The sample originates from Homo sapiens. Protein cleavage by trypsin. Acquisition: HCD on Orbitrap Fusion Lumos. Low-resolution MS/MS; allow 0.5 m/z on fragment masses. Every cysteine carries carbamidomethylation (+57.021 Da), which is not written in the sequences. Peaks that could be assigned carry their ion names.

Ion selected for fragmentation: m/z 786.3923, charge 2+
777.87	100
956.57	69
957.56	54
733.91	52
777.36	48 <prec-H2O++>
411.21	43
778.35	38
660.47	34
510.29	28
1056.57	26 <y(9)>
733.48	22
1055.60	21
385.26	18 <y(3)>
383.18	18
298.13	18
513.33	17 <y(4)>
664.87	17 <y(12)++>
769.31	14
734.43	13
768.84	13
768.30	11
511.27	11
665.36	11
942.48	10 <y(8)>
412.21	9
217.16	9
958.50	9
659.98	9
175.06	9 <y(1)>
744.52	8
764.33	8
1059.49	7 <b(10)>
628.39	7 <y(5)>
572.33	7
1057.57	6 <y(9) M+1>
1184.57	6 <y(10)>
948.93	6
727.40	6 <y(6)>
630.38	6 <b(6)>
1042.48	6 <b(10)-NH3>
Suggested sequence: QDGSQNTNVDKPLR
Posterior probability: 99%
Other possibilities: nothing close
Mods: none | Formula: C63H106N22O25 | Calculated monoisotopic mass: 1570.7699 Da | Precursor mass error: +0.1 ppm | Bond coverage: 9 of 13 | Taxon: Homo sapiens | Precursor neutral mass: 1570.770 Da | Peptide ends: one end was not made by the enzyme | Order not fixed by the main ion series: Q1-D2, G3-S4, T7-N8, P12-L13